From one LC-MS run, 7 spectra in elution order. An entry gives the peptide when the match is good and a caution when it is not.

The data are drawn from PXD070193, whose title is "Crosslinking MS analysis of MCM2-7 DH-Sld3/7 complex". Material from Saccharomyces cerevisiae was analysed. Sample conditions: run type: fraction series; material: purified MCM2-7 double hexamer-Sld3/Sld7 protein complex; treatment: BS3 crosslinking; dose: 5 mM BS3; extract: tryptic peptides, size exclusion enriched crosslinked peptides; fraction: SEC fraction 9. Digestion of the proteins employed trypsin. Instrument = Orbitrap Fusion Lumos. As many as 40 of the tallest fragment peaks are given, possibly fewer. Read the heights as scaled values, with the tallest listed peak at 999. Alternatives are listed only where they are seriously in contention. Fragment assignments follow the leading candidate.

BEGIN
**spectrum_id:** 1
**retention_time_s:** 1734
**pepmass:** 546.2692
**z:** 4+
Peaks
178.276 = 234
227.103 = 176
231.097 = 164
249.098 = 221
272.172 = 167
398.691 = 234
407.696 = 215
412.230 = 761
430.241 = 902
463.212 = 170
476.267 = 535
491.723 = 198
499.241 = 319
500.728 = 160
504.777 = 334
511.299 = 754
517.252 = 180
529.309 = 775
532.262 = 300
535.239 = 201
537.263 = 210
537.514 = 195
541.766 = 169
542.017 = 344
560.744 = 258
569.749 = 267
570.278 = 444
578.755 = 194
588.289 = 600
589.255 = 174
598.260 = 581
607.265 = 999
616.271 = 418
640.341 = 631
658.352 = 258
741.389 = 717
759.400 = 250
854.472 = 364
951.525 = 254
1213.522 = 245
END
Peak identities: none
Matches: unknown

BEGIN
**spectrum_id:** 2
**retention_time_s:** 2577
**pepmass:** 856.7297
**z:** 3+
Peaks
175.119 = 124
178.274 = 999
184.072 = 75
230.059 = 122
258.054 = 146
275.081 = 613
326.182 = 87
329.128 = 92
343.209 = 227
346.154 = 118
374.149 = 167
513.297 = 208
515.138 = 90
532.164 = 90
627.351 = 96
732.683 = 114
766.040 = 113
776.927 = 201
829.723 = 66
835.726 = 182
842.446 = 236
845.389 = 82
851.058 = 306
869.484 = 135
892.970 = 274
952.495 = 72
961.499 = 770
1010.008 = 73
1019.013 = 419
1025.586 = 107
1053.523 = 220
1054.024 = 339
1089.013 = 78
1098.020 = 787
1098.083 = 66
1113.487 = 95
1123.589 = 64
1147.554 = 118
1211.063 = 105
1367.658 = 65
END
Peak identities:
175.119,y_1
258.054,b_2-NH3
275.081,b_2
326.182,y_3-NH3
343.209,y_3
346.154,a_3
374.149,b_3
513.297,y_9++
627.351,y_11++
776.927,y_14++
842.446,y_15++
851.058,p-NH3+++
869.484,y_8
892.970,y_16++
1025.586,y_9
1089.013,y_19-H2O++
1098.020,y_19++
1113.487,b_19++
1123.589,y_10-NH3
1147.554,y_20++
Matches:
* C[Carbamidomethyl]NVC[Carbamidomethyl]D[Dehydrated]H[Oxidation]TMAVEIDRGVIQEPAR (40%)
* none of these (60%)

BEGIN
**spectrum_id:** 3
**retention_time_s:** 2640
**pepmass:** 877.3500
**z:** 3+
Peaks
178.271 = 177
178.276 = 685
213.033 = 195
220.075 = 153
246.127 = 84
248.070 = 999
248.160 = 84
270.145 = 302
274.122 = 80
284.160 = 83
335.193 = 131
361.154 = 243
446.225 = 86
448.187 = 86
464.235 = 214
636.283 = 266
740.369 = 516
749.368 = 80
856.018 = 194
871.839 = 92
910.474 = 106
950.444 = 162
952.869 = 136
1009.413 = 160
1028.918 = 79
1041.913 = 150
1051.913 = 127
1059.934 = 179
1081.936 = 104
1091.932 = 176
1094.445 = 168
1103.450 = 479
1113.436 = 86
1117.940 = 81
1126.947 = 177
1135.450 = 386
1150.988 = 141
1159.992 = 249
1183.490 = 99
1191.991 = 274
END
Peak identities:
220.075,a_2
246.127,internal C[Carbamidomethyl]L-CO
248.070,b_2
248.160,y_2
274.122,internal C[Carbamidomethyl]L
335.193,y_3
361.154,b_3
446.225,y_4-H2O
448.187,b_4
464.235,y_4
636.283,y_6
749.368,y_7
856.018,p-CH4SO+++
950.444,y_9
1059.934,y_20-CH4SO++
1091.932,y_20++
1103.450,y_21-CH4SO++
1126.947,y_21-NH3++
1135.450,y_21++
1159.992,y_22-CH4SO++
1191.991,y_22++
Matches:
* SC[Carbamidomethyl]LSTIESESSM[Oxidation]ANESNIGDESTK with a calcium ion in place of two protons (+37.947 Da); the site is not settled (40%)
* none of these (60%)

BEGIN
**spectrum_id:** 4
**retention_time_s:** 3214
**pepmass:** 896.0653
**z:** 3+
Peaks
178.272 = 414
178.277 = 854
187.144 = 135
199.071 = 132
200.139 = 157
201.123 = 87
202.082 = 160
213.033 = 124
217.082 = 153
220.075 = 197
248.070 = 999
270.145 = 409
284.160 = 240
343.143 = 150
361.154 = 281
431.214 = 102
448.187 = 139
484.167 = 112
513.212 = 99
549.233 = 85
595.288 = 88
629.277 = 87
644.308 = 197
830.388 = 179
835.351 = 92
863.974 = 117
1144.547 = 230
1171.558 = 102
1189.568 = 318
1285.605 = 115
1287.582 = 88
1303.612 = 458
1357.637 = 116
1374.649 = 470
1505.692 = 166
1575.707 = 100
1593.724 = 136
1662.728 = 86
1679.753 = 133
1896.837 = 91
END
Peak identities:
199.071,internal ES-H2O
201.123,internal LS
202.082,internal SN
217.082,internal ES
220.075,a_2
248.070,b_2
343.143,b_3-H2O
361.154,b_3
431.214,internal STIE
448.187,b_4
549.233,b_5
595.288,y_11++
644.308,b_6-H2O
1171.558,y_11-H2O
1189.568,y_11
1285.605,y_12-H2O
1303.612,y_12
1374.649,y_13
1505.692,y_14
1575.707,y_15-NH3
1662.728,y_16-NH3
1679.753,y_16
Matches:
* SC[Carbamidomethyl]LSTIESESSMANESNIGDEST[Dehydrated]KK (10%)
* SC[Carbamidomethyl]LSTIESESSMANESNIGD[Dehydrated]ESTKK (10%)
* SC[Carbamidomethyl]LSTIESESSMANE[Dehydrated]SNIGDESTKK (5%)
* SC[Carbamidomethyl]LSTIESESSMANES[Dehydrated]NIGDESTKK (5%)
* none of these (70%)
The doubt is over which residue is modified.

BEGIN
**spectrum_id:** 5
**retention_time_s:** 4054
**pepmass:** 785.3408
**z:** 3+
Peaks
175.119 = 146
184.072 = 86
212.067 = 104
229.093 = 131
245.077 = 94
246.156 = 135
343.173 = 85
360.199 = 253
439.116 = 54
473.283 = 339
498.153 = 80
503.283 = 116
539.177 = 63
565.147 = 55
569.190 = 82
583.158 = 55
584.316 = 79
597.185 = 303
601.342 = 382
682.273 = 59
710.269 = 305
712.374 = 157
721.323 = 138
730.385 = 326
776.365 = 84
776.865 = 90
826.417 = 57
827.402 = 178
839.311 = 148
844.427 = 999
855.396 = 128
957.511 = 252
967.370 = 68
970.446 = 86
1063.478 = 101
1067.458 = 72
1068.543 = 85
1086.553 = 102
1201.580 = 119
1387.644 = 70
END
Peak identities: none
Matches: not identified

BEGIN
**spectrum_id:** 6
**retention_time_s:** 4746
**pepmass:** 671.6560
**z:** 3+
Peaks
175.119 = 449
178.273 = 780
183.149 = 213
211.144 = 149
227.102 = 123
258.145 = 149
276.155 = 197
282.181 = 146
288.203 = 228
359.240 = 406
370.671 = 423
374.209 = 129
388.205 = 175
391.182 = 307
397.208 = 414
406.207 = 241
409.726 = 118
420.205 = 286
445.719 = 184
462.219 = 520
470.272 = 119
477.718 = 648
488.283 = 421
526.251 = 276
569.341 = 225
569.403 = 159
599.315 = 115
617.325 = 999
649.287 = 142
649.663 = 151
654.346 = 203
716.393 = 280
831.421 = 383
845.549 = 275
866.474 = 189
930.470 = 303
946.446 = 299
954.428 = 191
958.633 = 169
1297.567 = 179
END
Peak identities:
175.119,y_1
288.203,y_2
359.240,y_3
470.272,y_4-H2O
477.718,b_8++
488.283,y_4
569.341,b_5
599.315,y_5-H2O
617.325,y_5
649.287,b_11++
716.393,y_6
831.421,y_7
946.446,y_8
954.428,b_8
1297.567,b_11
Matches:
* LRLADM[Oxidation]VDIDDVEEALR, carrying an aluminium ion in place of three protons (+23.958 Da) at an undetermined site (90%)
Protein: DNA replication licensing factor MCM7 (MCM7, P38132)

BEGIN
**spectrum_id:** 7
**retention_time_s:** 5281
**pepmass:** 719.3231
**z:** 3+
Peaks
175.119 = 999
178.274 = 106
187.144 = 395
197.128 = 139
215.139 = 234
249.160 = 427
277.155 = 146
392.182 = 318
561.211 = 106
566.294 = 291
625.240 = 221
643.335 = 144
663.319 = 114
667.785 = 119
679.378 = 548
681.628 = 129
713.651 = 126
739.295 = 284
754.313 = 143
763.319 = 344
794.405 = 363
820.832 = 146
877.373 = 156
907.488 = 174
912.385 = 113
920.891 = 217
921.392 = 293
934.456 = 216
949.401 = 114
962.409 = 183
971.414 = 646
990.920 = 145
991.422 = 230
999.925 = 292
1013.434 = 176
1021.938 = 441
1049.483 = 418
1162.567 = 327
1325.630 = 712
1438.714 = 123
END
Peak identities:
175.119,y_1
187.144,a_2
197.128,b_2-H2O
215.139,b_2
249.160,internal LY-CO
277.155,internal LY
392.182,internal LDY
566.294,y_4
679.378,y_5
681.628,y_16+++
713.651,p-NH3+++
754.313,y_11-H2O++
763.319,y_11++
820.832,y_12++
877.373,y_13++
907.488,y_7
912.385,y_14-NH3++
920.891,y_14++
921.392,y_14++ iso1
962.409,y_15-H2O++
971.414,y_15++
1013.434,y_16-NH3++
1021.938,y_16++
Matches:
* ITTSLDYC[Carbamidomethyl]EQLDLYLDR with a calcium ion in place of two protons (+37.947 Da) (unlocalised) (90%)
Protein: DNA replication regulator SLD3 (SLD3, P53135)